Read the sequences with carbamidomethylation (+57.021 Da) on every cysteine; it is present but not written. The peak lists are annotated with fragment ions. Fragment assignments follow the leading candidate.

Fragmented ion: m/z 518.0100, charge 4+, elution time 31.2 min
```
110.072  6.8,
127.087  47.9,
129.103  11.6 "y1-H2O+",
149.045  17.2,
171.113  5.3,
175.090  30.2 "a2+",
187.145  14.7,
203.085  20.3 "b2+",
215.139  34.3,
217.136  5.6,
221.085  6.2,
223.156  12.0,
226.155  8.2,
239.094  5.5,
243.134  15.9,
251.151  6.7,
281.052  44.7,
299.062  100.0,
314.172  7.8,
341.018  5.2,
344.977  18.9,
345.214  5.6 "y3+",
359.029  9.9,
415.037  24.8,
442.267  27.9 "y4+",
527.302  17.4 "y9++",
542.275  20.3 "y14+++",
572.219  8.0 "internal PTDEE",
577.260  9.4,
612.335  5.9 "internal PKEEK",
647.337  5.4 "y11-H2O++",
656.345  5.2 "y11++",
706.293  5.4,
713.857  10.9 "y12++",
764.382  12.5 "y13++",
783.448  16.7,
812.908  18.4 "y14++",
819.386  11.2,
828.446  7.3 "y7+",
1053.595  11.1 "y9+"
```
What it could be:
1. AMLEPTDEEPKEEKPPTK 0.99
Modifications: none
Formula: C89H145N21O33S
Theoretical neutral mass: 2068.0034 Da
Precursor error: +3.6 ppm
Backbone bonds with an ion: 9 of 17
From protein: X antigen family member 2 (XAGE2, Q96GT9)
Location: 25-42
Protein's organism: Homo sapiens
Neutral mass: 2068.011 Da
Residues whose order the peaks leave open: A1-M2, L3-E4, P10-K11, E12-K14, P16-K18

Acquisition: Source species: Homo sapiens. Fragmentation = HCD.